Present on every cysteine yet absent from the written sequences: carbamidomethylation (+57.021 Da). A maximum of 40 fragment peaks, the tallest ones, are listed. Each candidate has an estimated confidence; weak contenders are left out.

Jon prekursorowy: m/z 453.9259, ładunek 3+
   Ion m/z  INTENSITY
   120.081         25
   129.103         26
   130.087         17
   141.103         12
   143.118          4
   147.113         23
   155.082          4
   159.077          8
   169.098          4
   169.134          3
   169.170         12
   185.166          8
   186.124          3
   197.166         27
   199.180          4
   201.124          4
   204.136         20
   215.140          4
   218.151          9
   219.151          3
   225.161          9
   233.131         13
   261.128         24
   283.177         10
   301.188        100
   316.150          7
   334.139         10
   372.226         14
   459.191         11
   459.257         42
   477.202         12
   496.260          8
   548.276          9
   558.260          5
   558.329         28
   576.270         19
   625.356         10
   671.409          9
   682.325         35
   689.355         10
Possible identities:
1) M(ox)LSEVLLVSAPGK, probability 99%
Modified residues: oxidation on M1; Elemental formula: C60H106N14O19S; Mass error: +5.8 ppm; Explained intensity: 73%; Bond coverage: 10 of 12; Species: Homo sapiens; Neutral mass: 1358.756 Da; Stretches of unproven order: M1-L2, S3-E4
Labelled peaks: 147.11 [y1], 204.14 [y2], 301.19 [y3], 372.23 [y4], 459.26 [y5], 558.33 [y6], 671.41 [y7], 261.13 [b2], 477.20 [b4], 576.27 [b5], 689.36 [b6], 129.10 [y1-H2O], 130.09 [y1-NH3], 186.12 [y2-H2O], 283.18 [y3-H2O], 459.19 [b4-H2O], 558.26 [b5-H2O], 625.36 [b6-CH4SO], 233.13 [a2], 548.28 [a5], 141.10 [internal AP-CO], 155.08 [internal PG], 159.08 [internal SA], 169.10 [internal AP], 201.12 [internal LS], 316.15 [internal SEV]

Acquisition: The sample was prepared from Homo sapiens. Sample details: method: Q Exactive, LC-MS/MS. The protein sample was treated with trypsin for digestion. Note that fragmentation was by HCD.